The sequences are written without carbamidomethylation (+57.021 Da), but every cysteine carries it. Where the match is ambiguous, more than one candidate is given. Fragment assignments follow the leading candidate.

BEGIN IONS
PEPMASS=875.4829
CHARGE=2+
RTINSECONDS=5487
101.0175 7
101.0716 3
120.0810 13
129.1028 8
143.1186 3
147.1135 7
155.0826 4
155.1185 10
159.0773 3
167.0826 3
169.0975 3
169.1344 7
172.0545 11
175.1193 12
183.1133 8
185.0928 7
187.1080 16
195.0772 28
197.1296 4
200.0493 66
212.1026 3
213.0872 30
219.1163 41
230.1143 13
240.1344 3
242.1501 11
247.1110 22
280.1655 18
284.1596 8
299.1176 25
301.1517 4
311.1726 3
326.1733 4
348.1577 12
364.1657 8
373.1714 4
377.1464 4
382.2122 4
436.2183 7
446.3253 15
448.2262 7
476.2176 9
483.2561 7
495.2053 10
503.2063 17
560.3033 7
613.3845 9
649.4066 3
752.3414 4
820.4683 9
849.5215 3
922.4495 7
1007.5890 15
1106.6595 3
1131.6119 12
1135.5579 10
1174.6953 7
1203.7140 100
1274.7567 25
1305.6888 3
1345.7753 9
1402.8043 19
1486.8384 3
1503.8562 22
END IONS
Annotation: [(175.12, "y1 +R"), (649.41, "y5"), (849.52, "y7 +TV"), (1007.59, "y9 +SA"), (1106.66, "y10 +V"), (1203.71, "y11 +P"), (1274.76, "y12 +A"), (1345.78, "y13 +A"), (1402.80, "y14 +G"), (1503.86, "y15 +T"), (247.11, "b2 +M[+15.9949]V"), (348.16, "b3 +T"), (476.22, "b5 +GA"), (1486.84, "y15-NH3"), (183.11, "b2-CH4SO"), (284.16, "b3-CH4SO"), (483.26, "b6-CH4SO"), (219.12, "a2"), (448.23, "a5"), (212.10, "internal-TGA-H2O"), (230.11, "internal-TGA"), (240.13, "internal-AAP"), (301.15, "internal-TGAA"), (120.08, "imm(F)")]
Possible peptides:
1. M[+15.9949]VTGAAPVSATVLTFLR: almost certain, 99%
Modifications: oxidation on M1
Molecular formula: C78H132N20O23S
Theoretical neutral mass: 1748.9495 Da
Matched intensity: 46%
Protein: Long-chain-fatty-acid--CoA ligase 1 (ACSL1, P33121)
Residues the ladder does not order: M1-V2, S9-A10, T11-V12, L13-L16

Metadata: Taxon: Homo sapiens. Conditions of this sample: material: liver tissue; method: LC-MS/MS, Q Exactive HF. The technique used to fragment the peptides was HCD.